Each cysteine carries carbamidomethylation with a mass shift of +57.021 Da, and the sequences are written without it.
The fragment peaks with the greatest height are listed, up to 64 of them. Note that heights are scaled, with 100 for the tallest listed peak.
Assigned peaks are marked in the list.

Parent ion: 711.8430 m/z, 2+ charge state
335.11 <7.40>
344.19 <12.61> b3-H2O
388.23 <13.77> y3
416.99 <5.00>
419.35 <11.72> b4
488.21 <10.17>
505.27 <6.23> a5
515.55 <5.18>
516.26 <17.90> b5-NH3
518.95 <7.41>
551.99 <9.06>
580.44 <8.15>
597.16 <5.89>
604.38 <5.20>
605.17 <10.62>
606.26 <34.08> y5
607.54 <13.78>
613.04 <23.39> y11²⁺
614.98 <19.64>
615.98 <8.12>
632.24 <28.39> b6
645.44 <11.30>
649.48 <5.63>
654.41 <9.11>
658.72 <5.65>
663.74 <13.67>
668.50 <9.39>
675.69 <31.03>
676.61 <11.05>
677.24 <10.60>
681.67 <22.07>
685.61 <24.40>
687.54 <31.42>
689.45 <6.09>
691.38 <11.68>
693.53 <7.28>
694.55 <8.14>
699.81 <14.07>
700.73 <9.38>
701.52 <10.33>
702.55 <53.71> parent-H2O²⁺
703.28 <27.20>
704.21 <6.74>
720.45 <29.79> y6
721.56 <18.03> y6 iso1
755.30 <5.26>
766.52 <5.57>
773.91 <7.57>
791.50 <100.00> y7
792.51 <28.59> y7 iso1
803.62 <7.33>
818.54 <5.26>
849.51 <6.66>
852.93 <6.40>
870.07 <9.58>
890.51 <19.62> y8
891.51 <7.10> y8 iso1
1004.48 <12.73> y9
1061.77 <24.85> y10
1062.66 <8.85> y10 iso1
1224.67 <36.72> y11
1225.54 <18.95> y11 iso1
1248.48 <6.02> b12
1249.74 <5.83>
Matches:
#1 PTYGNVANSMNVR - 0.99
Modified residues: none
Formula: C59H95N19O20S
Theoretical neutral mass: 1421.6721 Da
Explained intensity: 53%
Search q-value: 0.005
Observed mass: 1421.671 Da
Stretches of unproven order: P1-T2, S9-M10, N11-V12

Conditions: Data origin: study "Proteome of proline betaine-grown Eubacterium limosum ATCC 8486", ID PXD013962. Organism(s): Eubacterium limosum. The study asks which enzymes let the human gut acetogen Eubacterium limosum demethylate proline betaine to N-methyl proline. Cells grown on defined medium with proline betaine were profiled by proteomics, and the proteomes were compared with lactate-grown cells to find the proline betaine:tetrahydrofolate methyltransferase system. Conditions of this sample: strain: ATCC 8486; material: cells; medium: defined medium with 50 mM proline betaine; treatment: growth substrate proline betaine. Cleavage enzyme: trypsin. Instrument used: Orbitrap Fusion. MS2 resolution: low (0.5 m/z tolerance).